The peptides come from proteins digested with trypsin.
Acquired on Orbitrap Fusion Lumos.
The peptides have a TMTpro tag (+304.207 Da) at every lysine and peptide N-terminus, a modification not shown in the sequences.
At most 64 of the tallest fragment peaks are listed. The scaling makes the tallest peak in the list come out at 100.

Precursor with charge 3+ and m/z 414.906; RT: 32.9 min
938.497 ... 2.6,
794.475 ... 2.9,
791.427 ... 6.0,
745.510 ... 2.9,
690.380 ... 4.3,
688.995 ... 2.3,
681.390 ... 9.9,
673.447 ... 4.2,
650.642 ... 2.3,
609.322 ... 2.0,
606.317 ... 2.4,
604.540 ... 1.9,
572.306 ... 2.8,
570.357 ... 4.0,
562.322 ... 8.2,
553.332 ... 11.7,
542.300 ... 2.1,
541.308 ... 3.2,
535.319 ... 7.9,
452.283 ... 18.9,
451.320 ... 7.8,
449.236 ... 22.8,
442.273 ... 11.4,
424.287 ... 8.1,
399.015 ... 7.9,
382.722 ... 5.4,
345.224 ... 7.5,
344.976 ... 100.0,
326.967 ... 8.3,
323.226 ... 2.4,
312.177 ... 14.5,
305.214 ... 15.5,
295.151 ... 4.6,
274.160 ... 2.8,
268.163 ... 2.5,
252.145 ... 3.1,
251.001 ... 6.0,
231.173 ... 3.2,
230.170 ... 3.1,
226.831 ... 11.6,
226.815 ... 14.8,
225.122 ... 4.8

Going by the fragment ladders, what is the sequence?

Since the precursor at m/z 414.906 has charge 3+, its neutral mass is 1241.696 Da.

The y series goes from the C-terminus, and its starting value is water plus a proton (19.018):
y2 312.177: +293.159 = possibly H + R
y3 449.236: +137.059 = H
y4 562.322: +113.086 = L/I
y5 690.380: +128.058 = Q
y6 791.427: +101.047 = T
Delta mass, final y ion to intact peptide (MH+): 451.28 = F with the terminal +304.21

b ladder from the N-terminus, baseline proton = 1.007:
b1 452.283: +451.276 = F with the terminal +304.21
b2 553.332: +101.049 = T
b3 681.390: +128.058 = Q
b4 794.475: +113.085 = L/I
Last b ion to MH+ minus water: 430.22 = a gap of unknown composition

Reading, N- to C-terminus: FTQLH<293.159> (unresolved stretches are given as masses). Mass does not tell L from I, so L stands for either.

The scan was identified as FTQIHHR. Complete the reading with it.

The gap of 293.159 is HR, calculated 293.160.
Its calculated mass is 1241.695 Da, and the precursor gives 1241.696.

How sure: 99%
Annotation: y3^2 at 225.12, y2-NH3 at 295.15, tag ion at 305.21, y2 at 312.18, a1 at 424.29, y3 at 449.24, b1 at 452.28, b2-H2O at 535.32, b2 at 553.33, y4 at 562.32, b3 at 681.39, y5 at 690.38, y6 at 791.43, b4 at 794.48